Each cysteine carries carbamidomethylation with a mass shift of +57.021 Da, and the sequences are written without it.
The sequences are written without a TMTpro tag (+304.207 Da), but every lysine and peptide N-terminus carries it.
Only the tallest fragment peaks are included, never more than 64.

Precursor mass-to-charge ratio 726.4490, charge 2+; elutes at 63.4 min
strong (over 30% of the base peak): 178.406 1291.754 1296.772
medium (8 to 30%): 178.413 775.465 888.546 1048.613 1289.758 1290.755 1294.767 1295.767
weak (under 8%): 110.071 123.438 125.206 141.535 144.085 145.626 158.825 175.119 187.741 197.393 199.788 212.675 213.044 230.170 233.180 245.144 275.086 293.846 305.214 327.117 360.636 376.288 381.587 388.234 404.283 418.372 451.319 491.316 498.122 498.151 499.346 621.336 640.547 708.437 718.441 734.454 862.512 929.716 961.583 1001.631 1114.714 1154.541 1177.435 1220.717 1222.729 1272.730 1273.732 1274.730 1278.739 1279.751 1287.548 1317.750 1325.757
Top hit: VSVQGIIIYR, probability 0.99
Mods: only the fixed ones; Formula: C61[13C]7H115N15[15N]2O17; Precursor error: +0.1 ppm; Matched intensity: 19%; Bond coverage: 9 of 9; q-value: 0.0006; Measured neutral mass: 1450.883 Da
Peak assignments: y9 (1048.61) | b6 (888.55) | b5 (775.47) | b1 (404.28) | b7 (1001.63) | y1 (175.12) | b8 (1114.71) | y7 (862.51) | intact tag (305.21) | y8 (961.58) | y6 (734.45) | a1 (376.29) | b2 (491.32) | b4 (718.44)

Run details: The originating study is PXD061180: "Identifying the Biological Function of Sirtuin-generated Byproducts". In terms of species, the sample is from Homo sapiens. Conditions of this sample: strain: HCT116; material: cell lysate; extract: soluble fraction after 48-58 °C heat gradient; multiplexed treatments: water control, O-acetyl-ADP-ribose, ADP-ribose, nicotinamide, NAD, AMP (1 mM each). The protein sample was treated with trypsin for digestion. The fragmentation method was HCD, and the measurements were made on Orbitrap Fusion Lumos.